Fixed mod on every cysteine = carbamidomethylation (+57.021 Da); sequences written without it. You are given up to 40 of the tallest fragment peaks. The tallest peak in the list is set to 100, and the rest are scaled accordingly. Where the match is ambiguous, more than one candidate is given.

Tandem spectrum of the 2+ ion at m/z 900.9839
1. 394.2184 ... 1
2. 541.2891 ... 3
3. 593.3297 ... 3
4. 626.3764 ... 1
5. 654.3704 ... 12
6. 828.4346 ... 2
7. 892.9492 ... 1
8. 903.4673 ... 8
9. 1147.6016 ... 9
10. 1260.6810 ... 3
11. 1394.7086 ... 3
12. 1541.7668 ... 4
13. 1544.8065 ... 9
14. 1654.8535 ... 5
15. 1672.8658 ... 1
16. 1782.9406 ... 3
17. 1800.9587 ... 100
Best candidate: KQHFLPGATLDGEFIK
Confidence in the match: 0.99
Mass error: -2.1 ppm | Share of listed intensity explained: 91% | Backbone bonds with an ion: 9 of 15 | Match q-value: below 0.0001
Annotated peaks: 1800.9587 is p | 654.3704 is b5 | 1544.8065 is y14 | 1147.6016 is y11 | 1654.8535 is b15 | 1541.7668 is b14 | 1394.7086 is b13 | 541.2891 is b4 | 593.3297 is y5 | 1260.6810 is y12 | 1672.8658 is y15 | 626.3764 is a5 | 394.2184 is b3

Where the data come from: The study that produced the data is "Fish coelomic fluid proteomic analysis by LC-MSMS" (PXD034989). Peptides were produced with trypsin as the protease. Source instrument: timsTOF Pro.